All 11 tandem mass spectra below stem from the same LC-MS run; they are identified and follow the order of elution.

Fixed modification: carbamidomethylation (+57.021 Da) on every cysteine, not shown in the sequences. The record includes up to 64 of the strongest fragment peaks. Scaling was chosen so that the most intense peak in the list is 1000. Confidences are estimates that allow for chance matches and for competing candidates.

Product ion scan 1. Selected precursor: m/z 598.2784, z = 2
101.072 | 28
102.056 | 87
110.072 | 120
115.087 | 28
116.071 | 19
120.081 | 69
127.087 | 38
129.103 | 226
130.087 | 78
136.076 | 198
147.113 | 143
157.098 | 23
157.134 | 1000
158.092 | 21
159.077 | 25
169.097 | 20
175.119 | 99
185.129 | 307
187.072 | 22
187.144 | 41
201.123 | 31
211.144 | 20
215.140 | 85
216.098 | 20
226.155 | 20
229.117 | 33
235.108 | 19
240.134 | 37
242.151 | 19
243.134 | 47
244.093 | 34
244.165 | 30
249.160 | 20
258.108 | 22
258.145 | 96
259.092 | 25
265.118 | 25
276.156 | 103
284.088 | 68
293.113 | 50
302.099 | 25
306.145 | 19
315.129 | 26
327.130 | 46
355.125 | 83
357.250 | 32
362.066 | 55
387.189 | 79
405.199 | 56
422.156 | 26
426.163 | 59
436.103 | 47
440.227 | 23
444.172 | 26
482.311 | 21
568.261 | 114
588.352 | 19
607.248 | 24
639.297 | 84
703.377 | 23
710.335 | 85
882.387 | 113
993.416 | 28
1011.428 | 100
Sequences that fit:
#1 ALEGDAAYEEK (prob. 0.99)
Peak assignments: E immonium at 102.056; y1-18 at 129.103; y1-17 at 130.087; Y immonium at 136.076; y1 at 147.113; a2 at 157.134; internal EG-28 at 159.077; b2 at 185.129; internal EG at 187.072; internal LE-28 at 215.140; internal AY at 235.108; internal LE at 243.134; internal GDA at 244.093; internal DAA at 258.108; y2-18 at 258.145; internal EE at 259.092; internal YE-28 at 265.118; y2 at 276.156; internal EGD-18 at 284.088; internal YE at 293.113; internal EGD at 302.099; internal AAY at 306.145; internal GDAA at 315.129; y3-18 at 387.189; y3 at 405.199; internal YEE at 422.156; y4 at 568.261; y5 at 639.297; y6 at 710.335; y8 at 882.387; y9-18 at 993.416; y9 at 1011.428

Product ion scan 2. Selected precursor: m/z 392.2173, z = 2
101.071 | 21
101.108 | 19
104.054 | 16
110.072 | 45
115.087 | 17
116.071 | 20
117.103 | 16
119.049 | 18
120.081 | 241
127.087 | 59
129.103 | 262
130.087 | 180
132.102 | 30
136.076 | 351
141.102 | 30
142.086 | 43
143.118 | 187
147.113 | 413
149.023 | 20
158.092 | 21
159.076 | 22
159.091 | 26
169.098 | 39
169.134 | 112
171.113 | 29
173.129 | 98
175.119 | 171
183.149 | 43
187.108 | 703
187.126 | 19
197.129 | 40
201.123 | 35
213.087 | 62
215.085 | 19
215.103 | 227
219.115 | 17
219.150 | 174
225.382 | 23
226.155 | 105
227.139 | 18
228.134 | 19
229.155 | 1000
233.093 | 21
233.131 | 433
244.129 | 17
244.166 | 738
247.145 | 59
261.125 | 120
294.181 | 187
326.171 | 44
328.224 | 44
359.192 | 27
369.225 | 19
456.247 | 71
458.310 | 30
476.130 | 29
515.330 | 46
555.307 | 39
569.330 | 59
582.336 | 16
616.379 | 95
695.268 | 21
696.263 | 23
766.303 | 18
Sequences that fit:
#1 DVLPDPK (prob. 0.99)
Peak assignments: K immonium at 101.108; y1-18 at 129.103; y1-17 at 130.087; y1 at 147.113; a2 at 187.108; b2 at 215.103; y2-18 at 226.155; y2-17 at 227.139; y2 at 244.166; internal LPD at 326.171; y3 at 359.192; y4 at 456.247; y5 at 569.330

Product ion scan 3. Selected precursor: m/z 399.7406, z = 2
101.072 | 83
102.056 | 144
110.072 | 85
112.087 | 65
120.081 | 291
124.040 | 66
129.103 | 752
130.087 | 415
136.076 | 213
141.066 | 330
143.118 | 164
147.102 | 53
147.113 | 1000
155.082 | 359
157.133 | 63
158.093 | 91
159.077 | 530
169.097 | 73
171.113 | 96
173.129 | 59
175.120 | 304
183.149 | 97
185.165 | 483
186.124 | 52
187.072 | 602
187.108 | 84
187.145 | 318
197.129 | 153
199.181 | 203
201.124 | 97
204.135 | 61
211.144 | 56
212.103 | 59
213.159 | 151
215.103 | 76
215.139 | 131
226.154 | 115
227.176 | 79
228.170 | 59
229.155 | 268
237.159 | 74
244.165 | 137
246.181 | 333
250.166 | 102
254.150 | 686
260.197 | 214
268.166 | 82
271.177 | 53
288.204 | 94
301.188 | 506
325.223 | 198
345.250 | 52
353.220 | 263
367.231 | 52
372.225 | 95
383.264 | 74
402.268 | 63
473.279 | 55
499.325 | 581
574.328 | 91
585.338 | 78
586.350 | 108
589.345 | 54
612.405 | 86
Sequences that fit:
#1 GEIPGVVK (prob. 0.99)
Peak assignments: E immonium at 102.056; y1-18 at 129.103; y1-17 at 130.087; y1 at 147.113; a2 at 159.077; b2 at 187.072; y2-18 at 228.170; y2-17 at 229.155; y2 at 246.181; y5^2 at 250.166; internal PGV at 254.150; internal IPG at 268.166; y3 at 345.250; internal PGVV at 353.220; internal IPGV at 367.231; y4 at 402.268; y5 at 499.325; y6 at 612.405

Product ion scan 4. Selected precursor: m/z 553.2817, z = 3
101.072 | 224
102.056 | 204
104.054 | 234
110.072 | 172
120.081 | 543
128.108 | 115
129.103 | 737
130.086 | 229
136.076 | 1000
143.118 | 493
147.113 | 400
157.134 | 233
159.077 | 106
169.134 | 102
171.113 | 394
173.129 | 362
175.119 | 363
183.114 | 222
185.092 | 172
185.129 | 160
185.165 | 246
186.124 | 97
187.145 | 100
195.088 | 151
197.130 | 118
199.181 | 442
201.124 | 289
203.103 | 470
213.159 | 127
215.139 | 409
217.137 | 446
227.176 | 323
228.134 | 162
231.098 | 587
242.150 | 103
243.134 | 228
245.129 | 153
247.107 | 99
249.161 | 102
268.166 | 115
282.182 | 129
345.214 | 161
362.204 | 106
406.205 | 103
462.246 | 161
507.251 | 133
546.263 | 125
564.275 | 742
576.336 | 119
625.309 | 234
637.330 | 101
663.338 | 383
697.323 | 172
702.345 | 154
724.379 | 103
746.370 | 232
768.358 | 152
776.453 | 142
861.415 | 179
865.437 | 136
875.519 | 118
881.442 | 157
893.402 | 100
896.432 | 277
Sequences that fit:
#1 GHPVAYVGDVVGTGSSR (prob. 0.99)
Peak assignments: H immonium at 110.072; Y immonium at 136.076; y1 at 175.119; b2 at 195.088; internal PVA at 268.166; y4 at 406.205; b5 at 462.246; y5 at 507.251; y6-18 at 546.263; y6 at 564.275; b6 at 625.309; y7 at 663.338; b7 at 724.379; b9 at 896.432

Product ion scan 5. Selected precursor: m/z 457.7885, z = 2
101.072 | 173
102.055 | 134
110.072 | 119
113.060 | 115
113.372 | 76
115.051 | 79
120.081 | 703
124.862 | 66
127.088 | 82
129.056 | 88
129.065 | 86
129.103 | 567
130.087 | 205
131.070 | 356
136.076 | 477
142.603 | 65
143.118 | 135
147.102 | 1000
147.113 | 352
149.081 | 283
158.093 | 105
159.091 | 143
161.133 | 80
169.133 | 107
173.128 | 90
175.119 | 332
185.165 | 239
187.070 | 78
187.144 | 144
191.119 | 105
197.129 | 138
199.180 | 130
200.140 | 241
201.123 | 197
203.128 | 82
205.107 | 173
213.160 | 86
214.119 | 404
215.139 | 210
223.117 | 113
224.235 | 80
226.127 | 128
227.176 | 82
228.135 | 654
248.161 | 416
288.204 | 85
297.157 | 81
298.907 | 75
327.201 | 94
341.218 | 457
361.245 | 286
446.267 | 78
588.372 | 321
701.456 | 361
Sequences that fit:
#1 NVLNIITK (prob. 0.99)
Peak assignments: y1-18 at 129.103; y1-17 at 130.087; y1 at 147.113; b2 at 214.119; y2 at 248.161; b3 at 327.201; internal LNI at 341.218; y3 at 361.245; y5 at 588.372; y6 at 701.456

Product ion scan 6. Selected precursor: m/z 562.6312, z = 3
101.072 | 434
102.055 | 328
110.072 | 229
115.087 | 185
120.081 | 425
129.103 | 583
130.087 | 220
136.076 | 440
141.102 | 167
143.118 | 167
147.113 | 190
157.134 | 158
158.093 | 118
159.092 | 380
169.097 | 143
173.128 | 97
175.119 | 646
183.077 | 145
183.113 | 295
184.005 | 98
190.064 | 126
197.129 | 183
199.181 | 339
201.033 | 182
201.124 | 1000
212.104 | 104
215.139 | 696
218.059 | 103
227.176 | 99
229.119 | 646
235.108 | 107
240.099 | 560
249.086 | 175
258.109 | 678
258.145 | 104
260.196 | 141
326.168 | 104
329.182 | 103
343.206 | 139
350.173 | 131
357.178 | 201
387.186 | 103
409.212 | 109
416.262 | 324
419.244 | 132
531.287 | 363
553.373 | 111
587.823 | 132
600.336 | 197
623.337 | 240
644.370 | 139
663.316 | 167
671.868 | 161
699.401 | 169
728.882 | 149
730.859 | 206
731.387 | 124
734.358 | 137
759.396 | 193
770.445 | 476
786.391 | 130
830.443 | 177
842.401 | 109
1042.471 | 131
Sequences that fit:
#1 TKEPDLTAADLDAAVR (prob. 0.90)
Peak assignments: E immonium at 102.055; y1-17 at 158.093; y1 at 175.119; y4 at 416.262; y5 at 531.287; y6 at 644.370; y14^2 at 728.882; y7 at 759.396; y8 at 830.443

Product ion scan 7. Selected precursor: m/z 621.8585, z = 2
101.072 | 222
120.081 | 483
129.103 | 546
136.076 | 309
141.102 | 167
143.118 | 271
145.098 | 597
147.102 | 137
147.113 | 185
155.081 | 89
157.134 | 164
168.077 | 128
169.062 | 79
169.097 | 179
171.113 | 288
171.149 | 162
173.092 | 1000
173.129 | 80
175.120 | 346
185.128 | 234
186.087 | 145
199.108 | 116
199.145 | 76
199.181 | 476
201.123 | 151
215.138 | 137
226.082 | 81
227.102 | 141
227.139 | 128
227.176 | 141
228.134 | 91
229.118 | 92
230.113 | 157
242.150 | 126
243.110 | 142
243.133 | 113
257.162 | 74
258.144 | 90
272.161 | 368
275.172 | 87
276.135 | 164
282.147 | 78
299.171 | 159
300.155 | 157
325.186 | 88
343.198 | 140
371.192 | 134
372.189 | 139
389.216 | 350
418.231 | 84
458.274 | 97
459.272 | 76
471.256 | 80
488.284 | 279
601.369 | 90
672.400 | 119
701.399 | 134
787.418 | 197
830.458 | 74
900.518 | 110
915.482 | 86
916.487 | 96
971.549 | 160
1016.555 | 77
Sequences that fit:
#1 TAVALDAIVNQK (prob. 0.99)
Peak assignments: Q immonium at 101.072; y1-18 at 129.103; a2 at 145.098; y1 at 147.113; b2-18 at 155.081; b2 at 173.092; internal AVA at 242.150; y2-18 at 257.162; y2-17 at 258.144; b3 at 272.161; y2 at 275.172; internal ALD at 300.155; b4-18 at 325.186; b4 at 343.198; internal ALDA at 371.192; y3-17 at 372.189; y3 at 389.216; y4-17 at 471.256; y4 at 488.284; y5 at 601.369; y6 at 672.400; y8 at 900.518; y9 at 971.549

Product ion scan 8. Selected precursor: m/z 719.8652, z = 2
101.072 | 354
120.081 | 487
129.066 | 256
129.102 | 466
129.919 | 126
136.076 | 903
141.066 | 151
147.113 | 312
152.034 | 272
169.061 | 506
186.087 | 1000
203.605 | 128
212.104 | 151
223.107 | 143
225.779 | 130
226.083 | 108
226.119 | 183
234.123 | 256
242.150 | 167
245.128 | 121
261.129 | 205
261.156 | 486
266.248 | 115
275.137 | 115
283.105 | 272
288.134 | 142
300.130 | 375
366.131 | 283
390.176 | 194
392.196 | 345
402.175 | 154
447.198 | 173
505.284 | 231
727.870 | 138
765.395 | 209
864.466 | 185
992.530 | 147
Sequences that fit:
#1 GQNFQVLM[Oxidation]IMNK (prob. 0.99)
Peak assignments: Q immonium at 101.072; F immonium at 120.081; y1-18 at 129.102; y1 at 147.113; b2-17 at 169.061; b2 at 186.087; internal IM at 245.128; internal LM[Oxidation] at 261.129; y2 at 261.156; b3-17 at 283.105; b3 at 300.130; internal QNF at 390.176; y3 at 392.196; b4 at 447.198; y4 at 505.284; y6 at 765.395; y7 at 864.466; y8 at 992.530

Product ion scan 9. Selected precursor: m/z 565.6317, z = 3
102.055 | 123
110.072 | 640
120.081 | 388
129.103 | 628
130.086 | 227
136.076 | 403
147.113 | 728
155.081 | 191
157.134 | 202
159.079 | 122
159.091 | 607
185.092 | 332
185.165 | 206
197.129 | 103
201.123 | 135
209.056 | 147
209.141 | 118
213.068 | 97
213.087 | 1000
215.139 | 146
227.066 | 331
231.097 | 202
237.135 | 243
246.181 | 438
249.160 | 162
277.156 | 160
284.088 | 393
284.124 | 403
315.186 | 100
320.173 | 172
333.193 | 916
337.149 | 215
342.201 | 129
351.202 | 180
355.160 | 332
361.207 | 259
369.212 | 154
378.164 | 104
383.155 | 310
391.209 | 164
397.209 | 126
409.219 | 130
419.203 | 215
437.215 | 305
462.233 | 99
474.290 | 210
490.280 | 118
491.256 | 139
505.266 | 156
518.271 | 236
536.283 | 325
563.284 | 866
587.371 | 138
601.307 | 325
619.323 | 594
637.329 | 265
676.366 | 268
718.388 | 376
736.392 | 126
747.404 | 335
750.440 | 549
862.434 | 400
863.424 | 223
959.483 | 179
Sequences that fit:
#1 EAVHVTVPDAITEWK (prob. 0.99)
Peak assignments: a1 at 102.055; H immonium at 110.072; y1-18 at 129.103; y1-17 at 130.086; y1 at 147.113; W immonium at 159.091; internal PD-28 at 185.092; internal VP at 197.129; internal VT at 201.123; internal VH-28 at 209.141; internal PD at 213.087; internal IT at 215.139; internal TE at 231.097; internal VH at 237.135; internal PDA at 284.124; y2-18 at 315.186; y2 at 333.193; internal PDAI at 397.209; a4 at 409.219; b4-18 at 419.203; b4 at 437.215; y3 at 462.233; b5-18 at 518.271; b5 at 536.283; y4 at 563.284; b6-18 at 619.323; b6 at 637.329; y5 at 676.366; b7-18 at 718.388; y6 at 747.404; y7 at 862.434; y7 M+1 at 863.424; y8 at 959.483

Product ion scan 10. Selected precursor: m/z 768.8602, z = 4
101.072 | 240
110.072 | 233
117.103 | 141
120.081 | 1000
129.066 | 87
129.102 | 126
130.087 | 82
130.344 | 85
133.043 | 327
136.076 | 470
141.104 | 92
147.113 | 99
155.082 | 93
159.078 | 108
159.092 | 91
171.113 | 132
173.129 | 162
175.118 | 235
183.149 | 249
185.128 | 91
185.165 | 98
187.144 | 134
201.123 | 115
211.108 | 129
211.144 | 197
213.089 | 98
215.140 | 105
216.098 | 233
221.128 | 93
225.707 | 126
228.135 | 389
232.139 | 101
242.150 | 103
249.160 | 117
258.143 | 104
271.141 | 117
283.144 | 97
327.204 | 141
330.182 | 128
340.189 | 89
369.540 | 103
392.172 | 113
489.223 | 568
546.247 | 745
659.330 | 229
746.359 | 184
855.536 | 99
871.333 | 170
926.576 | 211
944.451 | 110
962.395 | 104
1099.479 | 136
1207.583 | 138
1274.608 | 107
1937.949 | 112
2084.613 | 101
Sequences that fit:
#1 GGICNGDGGTPLVCEGLAHGVASFSLGPCGR (prob. 0.90)
Peak assignments: H immonium at 110.072; F immonium at 120.081; C(cam) immonium at 133.043; internal GP at 155.082; internal GT at 159.078; internal GI at 171.113; internal SL-28 at 173.129; y1 at 175.118; internal PL-28 at 183.149; internal LA at 185.128; internal SL at 201.123; internal PL at 211.144; internal GGT at 216.098; b3 at 228.135; y2 at 232.139; internal GLA at 242.150; internal VAS at 258.143; y3 at 392.172; y4 at 489.223; y5 at 546.247; y6 at 659.330; y7 at 746.359; b10-18 at 871.333; b12 at 1099.479; y12 at 1207.583

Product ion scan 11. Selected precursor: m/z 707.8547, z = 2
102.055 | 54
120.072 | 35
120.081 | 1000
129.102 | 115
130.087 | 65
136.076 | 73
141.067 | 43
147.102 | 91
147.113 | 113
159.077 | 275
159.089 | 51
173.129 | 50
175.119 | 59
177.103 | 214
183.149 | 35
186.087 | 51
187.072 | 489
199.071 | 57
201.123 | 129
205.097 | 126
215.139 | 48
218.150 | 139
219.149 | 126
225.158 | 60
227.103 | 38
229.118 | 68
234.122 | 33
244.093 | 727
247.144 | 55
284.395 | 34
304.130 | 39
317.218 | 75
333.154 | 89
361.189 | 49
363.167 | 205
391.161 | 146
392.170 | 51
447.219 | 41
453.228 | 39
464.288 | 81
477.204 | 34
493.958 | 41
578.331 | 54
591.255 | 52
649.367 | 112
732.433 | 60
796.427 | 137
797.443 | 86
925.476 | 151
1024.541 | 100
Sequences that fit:
#1 DAGFVEFANFVAK (prob. 0.99)
Peak assignments: E immonium at 102.055; F immonium at 120.081; y1-18 at 129.102; y1-17 at 130.087; y1 at 147.113; a2 at 159.077; internal GF-28 at 177.103; internal AN at 186.087; b2 at 187.072; y2-17 at 201.123; internal GF at 205.097; y2 at 218.150; internal FV-28 at 219.149; internal VE at 229.118; b3 at 244.093; internal FV at 247.144; y3 at 317.218; internal FAN at 333.154; internal NFV at 361.189; a4 at 363.167; b4 at 391.161; b4 M+1 at 392.170; internal VEFA at 447.219; y4 at 464.288; y5 at 578.331; y6 at 649.367; y7 at 796.427; y7 M+1 at 797.443; y8 at 925.476; y9 at 1024.541

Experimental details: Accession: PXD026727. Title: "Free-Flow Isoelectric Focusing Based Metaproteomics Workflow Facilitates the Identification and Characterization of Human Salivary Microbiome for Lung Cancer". A metaproteomics workflow combining differential centrifugation, filtration and free-flow isoelectric focusing (FFIEF) was developed to reduce host interference and enrich low-abundant bacteria in saliva. Pooled saliva microbiome samples from healthy subjects and lung cancer patients were fractionated into 8 FFIEF fractions and compared to characterise lung cancer-associated bacteria and functions. The enzyme used for digestion was trypsin. Instrument: Q Exactive Plus; fragmentation: HCD.